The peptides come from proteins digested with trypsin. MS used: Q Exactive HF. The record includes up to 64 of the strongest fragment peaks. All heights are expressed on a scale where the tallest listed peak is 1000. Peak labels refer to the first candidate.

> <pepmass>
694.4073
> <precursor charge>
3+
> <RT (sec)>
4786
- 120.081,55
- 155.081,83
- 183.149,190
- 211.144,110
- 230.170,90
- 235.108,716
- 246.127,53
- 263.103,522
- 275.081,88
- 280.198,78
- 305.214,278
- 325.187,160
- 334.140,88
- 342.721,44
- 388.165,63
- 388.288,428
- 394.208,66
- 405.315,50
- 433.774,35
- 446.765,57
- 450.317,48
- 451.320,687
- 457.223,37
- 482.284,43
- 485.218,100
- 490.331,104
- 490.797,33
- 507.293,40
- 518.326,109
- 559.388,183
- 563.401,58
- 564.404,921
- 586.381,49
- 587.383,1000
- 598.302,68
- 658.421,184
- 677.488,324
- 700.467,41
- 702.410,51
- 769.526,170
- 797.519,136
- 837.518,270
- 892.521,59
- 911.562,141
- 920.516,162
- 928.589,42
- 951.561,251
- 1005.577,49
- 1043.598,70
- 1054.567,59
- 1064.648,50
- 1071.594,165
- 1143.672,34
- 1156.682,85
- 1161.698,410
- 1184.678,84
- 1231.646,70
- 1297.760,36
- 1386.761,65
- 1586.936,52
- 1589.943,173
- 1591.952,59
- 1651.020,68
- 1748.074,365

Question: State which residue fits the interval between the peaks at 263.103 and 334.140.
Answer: Here the gap is 71.037, a match for alanine (A) with its residue mass of 71.037.

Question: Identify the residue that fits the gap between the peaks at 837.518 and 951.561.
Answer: The step is 114.043; asparagine (N) has residue mass 114.043 and matches it.

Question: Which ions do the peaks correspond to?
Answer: 120.081 is F immonium, 155.081 is internal PG, 183.149 is internal PL-CO, 211.144 is internal PL, 235.108 is a2, 263.103 is b2, 275.081 is internal NC(+57.02), 305.214 is whole tag, 325.187 is internal PLN, 334.140 is b3, 388.165 is internal LNC(+57.02), 451.320 is y1, 485.218 is internal PLNC(+57.02), 490.331 is internal GK(+304.21), 564.404 is y2, 587.383 is internal PGK(+304.21), 598.302 is internal PLNC(+57.02)I, 658.421 is internal APGK(+304.21), 677.488 is y3, 700.467 is internal GK(+304.21)PL, 797.519 is internal PGK(+304.21)PL, 837.518 is y4, 892.521 is a6, 911.562 is internal PGK(+304.21)PLN, 920.516 is b6, 951.561 is y5, 1064.648 is y6, 1161.698 is y7, 1651.020 is y9, 1748.074 is y10

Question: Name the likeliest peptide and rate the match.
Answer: DFAPGK(+304.21)PLNC(+57.02)IIK(+304.21) (0.99)

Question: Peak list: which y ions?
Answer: y1, y2, y3, y4, y5, y6, y7, y9 and y10.

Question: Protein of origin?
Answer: Aconitate hydratase, mitochondrial (Aco2, Q9ER34), residues 731 to 743.

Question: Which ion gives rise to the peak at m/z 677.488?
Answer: What appears at m/z 677.488 is y3, namely the last 3 residues (IIK), charge 1+.